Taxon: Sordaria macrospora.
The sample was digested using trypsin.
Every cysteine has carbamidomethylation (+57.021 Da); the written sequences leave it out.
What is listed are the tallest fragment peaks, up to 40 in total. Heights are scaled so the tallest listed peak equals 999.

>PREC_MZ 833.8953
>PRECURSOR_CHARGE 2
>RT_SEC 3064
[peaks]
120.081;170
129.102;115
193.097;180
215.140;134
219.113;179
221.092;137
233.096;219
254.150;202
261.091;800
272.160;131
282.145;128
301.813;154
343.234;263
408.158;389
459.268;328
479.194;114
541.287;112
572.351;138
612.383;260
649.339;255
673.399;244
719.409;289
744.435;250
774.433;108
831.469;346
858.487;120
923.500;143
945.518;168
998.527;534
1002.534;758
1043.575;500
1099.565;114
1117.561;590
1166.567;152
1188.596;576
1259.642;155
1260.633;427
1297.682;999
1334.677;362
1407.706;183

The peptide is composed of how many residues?
17 residues in total.

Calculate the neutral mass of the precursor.
1665.776 Da. Working: subtract the proton mass 1.00728 from the m/z, then multiply by 2.

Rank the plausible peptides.
MEFAADGNSATLGGGLR [99%]

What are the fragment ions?
ion	m/z
imm F	120.081
internal-TL	215.140
internal-FA	219.113
a2	233.096
internal-TLG-H2O	254.150
b2	261.091
internal-TLG	272.160
b3	408.158
y5	459.268
b4	479.194
y6	572.351
y7	673.399
y8	744.435
y9	831.469
y10	945.518
y11	1002.534
y12	1117.561
y13	1188.596
y14	1259.642

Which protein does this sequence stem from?
FAD-binding PCMH-type domain-containing protein (SMACR_08927, A0A8S8ZP09), residues 217 to 233.

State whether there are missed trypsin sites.
Missed cleavages: none.